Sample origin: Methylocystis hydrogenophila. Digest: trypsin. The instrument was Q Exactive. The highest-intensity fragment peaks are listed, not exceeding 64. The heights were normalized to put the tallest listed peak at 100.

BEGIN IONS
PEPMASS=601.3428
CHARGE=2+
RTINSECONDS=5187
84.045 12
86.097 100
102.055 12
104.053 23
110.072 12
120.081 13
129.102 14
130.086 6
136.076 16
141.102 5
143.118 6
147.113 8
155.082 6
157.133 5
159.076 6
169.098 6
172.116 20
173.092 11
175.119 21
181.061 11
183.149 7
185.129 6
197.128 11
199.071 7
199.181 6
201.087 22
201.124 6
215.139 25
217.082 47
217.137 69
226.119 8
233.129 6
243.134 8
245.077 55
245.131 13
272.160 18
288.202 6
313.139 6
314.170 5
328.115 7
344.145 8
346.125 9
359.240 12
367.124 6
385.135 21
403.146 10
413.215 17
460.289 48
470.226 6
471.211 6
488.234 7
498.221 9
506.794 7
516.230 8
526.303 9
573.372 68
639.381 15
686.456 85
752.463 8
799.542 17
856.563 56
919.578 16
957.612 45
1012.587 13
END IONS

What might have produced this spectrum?
#1 DETGLLLTAIR (0.99)

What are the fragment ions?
{"imm. E-H2O": 84.045, "imm. L/I": 86.097, "imm. E": 102.055, "internal-TA-H2O": 155.082, "internal-AI-CO": 157.133, "internal-TG": 159.076, "internal-TA": 173.092, "y1": 175.119, "internal-AI": 185.129, "internal-LT-H2O": 197.128, "internal-LT": 215.139, "a2": 217.082, "b2": 245.077, "internal-TGL": 272.160, "y2": 288.202, "b3-H2O": 328.115, "b3": 346.125, "y3": 359.240, "b4-H2O": 385.135, "b4": 403.146, "y4": 460.289, "a5": 488.234, "b5-H2O": 498.221, "b5": 516.230, "y5": 573.372, "y6": 686.456, "y7": 799.542, "y8": 856.563, "y9": 957.612}
Further peaks fit a co-eluting peptide: MIAELDDPYILIHEK, 3+, precursor 600.65. Ions: y1 147.113, b2 245.131, y3 413.215, y4 526.303, y5 639.381, y6 752.463, y8 1012.587